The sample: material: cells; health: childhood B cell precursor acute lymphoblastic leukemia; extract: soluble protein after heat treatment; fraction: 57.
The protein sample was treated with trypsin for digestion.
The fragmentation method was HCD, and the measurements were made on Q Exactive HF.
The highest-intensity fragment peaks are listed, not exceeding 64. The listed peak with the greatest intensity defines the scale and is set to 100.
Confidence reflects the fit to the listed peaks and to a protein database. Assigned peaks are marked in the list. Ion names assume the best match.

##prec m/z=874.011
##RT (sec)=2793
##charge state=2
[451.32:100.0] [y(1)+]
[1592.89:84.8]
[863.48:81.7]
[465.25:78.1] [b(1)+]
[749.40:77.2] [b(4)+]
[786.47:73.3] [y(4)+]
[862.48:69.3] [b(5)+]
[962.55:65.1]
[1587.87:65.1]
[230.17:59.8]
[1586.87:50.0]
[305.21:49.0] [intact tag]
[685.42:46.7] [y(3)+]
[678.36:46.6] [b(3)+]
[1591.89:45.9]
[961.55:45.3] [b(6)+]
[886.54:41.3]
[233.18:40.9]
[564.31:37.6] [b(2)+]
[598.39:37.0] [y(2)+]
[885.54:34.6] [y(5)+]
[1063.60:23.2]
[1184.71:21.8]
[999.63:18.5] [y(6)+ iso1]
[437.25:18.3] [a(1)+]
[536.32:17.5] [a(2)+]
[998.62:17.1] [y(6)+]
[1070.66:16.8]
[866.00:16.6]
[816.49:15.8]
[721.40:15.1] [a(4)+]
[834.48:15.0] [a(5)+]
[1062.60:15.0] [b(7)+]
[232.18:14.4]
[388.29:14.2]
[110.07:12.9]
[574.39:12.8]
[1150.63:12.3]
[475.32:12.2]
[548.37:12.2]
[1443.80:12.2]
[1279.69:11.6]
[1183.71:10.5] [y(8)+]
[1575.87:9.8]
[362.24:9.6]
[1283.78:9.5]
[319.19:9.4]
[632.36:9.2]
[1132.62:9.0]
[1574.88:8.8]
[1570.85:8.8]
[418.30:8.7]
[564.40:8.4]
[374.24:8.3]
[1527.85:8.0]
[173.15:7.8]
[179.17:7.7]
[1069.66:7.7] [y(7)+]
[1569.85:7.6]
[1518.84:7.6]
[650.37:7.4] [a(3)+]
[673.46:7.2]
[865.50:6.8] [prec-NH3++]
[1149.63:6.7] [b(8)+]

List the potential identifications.
(tmtpro)-C(cam)VNALVTSFK(tmtpro) [99%]

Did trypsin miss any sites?
There are none.

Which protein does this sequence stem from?
Cullin-5 (CUL5, Q93034), residues 265 to 274.